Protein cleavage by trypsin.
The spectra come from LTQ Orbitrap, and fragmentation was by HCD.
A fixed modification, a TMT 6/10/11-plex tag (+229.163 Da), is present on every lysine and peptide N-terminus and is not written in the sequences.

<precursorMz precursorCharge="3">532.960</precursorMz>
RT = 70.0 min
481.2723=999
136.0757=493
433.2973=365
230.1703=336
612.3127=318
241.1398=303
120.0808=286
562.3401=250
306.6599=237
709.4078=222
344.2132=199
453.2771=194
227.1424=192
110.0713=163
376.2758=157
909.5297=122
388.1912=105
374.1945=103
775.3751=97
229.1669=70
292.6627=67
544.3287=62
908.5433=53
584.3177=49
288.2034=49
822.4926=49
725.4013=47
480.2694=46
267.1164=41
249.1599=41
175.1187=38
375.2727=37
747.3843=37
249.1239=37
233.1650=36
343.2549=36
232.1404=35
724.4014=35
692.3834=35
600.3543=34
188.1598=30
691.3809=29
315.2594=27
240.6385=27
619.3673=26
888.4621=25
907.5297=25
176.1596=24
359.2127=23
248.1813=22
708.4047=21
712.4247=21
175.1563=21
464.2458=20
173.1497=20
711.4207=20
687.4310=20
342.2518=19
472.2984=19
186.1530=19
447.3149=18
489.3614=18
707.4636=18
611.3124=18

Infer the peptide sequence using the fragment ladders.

Converting the precursor at m/z 532.960 (3+) to neutral mass gives 1595.858 Da.

Stepping through the y ions from the C-terminus, beginning from water plus a proton (19.018):
y1 376.2758: +357.2580 = K(+229.16)
y2 433.2973: +57.0215 = G
y3 562.3401: +129.0428 = E
y4 709.4078: +147.0677 = F
y5 822.4926: +113.0848 = L/I
Last y ion to whole peptide (MH+): 774.37 = a gap that this step does not resolve

b ladder, read from the N-terminal end, beginning with a proton (1.007):
b1 344.2132: +343.2059 = N with the terminal +229.16
b2 481.2723: +137.0591 = H
b3 612.3127: +131.0404 = M
b4 775.3751: +163.0624 = Y
b5 888.4621: +113.0870 = L/I

The peptide comes out as NHMYLFEGK, calculated mass 1595.854 Da. Caveat: nothing in these steps tells L from I.

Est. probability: 99%
Explained peaks: [(376.2758, "y1"), (433.2973, "y2"), (562.3401, "y3"), (709.4078, "y4"), (822.4926, "y5"), (344.2132, "b1"), (481.2723, "b2"), (241.1398, "b2(2+)"), (612.3127, "b3"), (306.6599, "b3(2+)"), (775.3751, "b4"), (388.1912, "b4(2+)"), (888.4621, "b5"), (544.3287, "y3-H2O"), (692.3834, "y4-NH3"), (464.2458, "b2-NH3"), (453.2771, "a2"), (584.3177, "a3"), (747.3843, "a4"), (110.0713, "imm H"), (120.0808, "imm F"), (136.0757, "imm Y"), (230.1703, "tag ion")]